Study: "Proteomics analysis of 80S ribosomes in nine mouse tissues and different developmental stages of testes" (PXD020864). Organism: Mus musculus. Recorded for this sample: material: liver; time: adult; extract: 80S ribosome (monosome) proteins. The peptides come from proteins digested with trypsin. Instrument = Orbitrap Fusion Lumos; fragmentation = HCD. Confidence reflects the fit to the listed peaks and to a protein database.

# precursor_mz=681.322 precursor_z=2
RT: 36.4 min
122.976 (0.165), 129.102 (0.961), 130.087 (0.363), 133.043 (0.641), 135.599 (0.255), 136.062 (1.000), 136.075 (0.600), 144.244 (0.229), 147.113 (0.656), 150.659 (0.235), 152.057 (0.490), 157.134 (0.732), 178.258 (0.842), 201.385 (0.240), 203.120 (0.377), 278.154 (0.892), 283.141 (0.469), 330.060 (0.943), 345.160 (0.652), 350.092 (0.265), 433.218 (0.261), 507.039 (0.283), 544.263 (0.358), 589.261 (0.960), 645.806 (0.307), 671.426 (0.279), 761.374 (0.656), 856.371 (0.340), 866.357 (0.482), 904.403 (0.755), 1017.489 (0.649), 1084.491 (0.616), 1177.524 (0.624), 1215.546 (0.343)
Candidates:
- ALC(+57.02)LC(+57.02)HTVEMK - near certain
Calculated monoisotopic mass: 1360.6301 Da
Protein: Phospholipid-transporting ATPase 11C (Atp11c, Q9QZW0)
Location: 465-475
Precursor neutral mass: 1360.629 Da
Annotation:
129.102 → y1-H2O
130.087 → y1-NH3
133.043 → immonium C(cam)
147.113 → y1
157.134 → a2
278.154 → y2
345.160 → b3
589.261 → y9++
645.806 → y10++
856.371 → b7
904.403 → y7
1017.489 → y8
1084.491 → b9
1177.524 → y9
1215.546 → b10